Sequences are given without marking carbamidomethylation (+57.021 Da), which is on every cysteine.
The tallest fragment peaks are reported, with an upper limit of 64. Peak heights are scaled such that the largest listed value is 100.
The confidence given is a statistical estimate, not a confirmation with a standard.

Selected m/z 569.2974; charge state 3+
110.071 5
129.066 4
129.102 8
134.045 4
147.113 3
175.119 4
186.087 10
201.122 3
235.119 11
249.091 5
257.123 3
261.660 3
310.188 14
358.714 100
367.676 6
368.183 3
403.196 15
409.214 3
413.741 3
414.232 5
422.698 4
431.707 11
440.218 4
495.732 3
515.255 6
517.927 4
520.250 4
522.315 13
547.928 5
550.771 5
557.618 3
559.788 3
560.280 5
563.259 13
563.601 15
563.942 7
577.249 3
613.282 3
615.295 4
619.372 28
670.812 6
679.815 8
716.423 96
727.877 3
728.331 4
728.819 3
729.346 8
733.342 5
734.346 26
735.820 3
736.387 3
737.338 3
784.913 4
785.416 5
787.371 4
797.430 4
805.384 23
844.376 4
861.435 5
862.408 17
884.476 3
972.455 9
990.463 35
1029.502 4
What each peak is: {"175.119": "y1", "522.315": "y4", "261.660": "y4²⁺", "619.372": "y5", "310.188": "y5²⁺", "716.423": "y6", "358.714": "y6²⁺", "736.387": "y14²⁺", "784.913": "y15²⁺", "235.119": "b2", "520.250": "b5", "734.346": "b7", "367.676": "b7²⁺", "805.384": "b8", "403.196": "b8²⁺", "862.408": "b9", "431.707": "b9²⁺", "990.463": "b10", "495.732": "b10²⁺", "414.232": "y7-NH3²⁺", "884.476": "y8-NH3", "727.877": "y14-NH3²⁺", "787.371": "b8-H2O", "422.698": "b9-H2O²⁺", "972.455": "b10-H2O", "129.066": "internal AG", "186.087": "internal GQ", "257.123": "internal AGQ", "110.071": "imm. H", "785.416": "y15²⁺ iso1"}
Peptide call: HPGLDVDAGQPPPLHR, 0.99
PTMs: none | Formula: C75H116N24O22 | Theoretical neutral mass: 1704.8696 Da | Share of listed intensity explained: 74% | Cleavages seen: 10 of 15 | Neutral mass: 1704.870 Da | Order taken from the database: G3-D5, V6-D7, P13-H15

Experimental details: The sample: run type: standard. Peptide fragmentation: HCD. The sample consists of synthetic peptides.